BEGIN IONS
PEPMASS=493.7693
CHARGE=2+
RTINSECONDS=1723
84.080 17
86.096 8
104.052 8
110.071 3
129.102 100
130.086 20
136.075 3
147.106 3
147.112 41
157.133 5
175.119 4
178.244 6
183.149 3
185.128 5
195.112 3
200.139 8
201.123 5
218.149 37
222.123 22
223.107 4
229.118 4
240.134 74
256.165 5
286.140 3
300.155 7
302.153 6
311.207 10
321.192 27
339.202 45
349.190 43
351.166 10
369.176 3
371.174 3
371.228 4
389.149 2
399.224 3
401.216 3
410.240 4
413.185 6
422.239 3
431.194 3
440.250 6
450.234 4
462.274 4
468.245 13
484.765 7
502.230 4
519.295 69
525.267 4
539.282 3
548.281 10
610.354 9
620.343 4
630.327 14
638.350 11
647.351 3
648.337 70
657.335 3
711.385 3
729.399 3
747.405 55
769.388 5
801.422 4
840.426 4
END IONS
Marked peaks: 147.112 y1; 218.149 y2; 349.190 y3; 462.274 y4; 519.295 y5; 648.337 y6; 747.405 y7; 240.134 b2; 339.202 b3; 468.245 b4; 525.267 b5; 638.350 b6; 769.388 b7; 840.426 b8; 129.102 y1-H2O; 130.086 y1-NH3; 200.139 y2-H2O; 201.123 y2-NH3; 630.327 y6-H2O; 729.399 y7-H2O; 222.123 b2-H2O; 223.107 b2-NH3; 321.192 b3-H2O; 450.234 b4-H2O; 620.343 b6-H2O; 311.207 a3; 440.250 a4; 610.354 a6; 484.765 p-H2O²⁺; 229.118 internal VE; 286.140 internal VEG; 300.155 internal EGI; 302.153 internal GIM; 399.224 internal VEGI; 431.194 internal EGIM; 84.080 imm. K-NH3; 86.096 imm. L/I; 104.052 imm. M
Likeliest peptide: (pyro)-QKVEGIMAK - 99%
Modified residues: cyclisation to pyroglutamate on the N-terminus | Formula: C43H75N11O13S | Matched intensity: 88% | Bonds covered: 7 of 8 | Order not fixed by the main ion series: Q1-K2

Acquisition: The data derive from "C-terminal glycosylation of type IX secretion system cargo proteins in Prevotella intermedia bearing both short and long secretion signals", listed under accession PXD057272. Source organism: Prevotella intermedia ATCC 25611 = DSM 20706. Experimental condition: strain: ATCC 25611; medium: brain-heart infusion and tryptic soy broth with hemin, vitamin K and cysteine; time: 24 h growth. Digested with trypsin. Acquired on Orbitrap Fusion Lumos with HCD.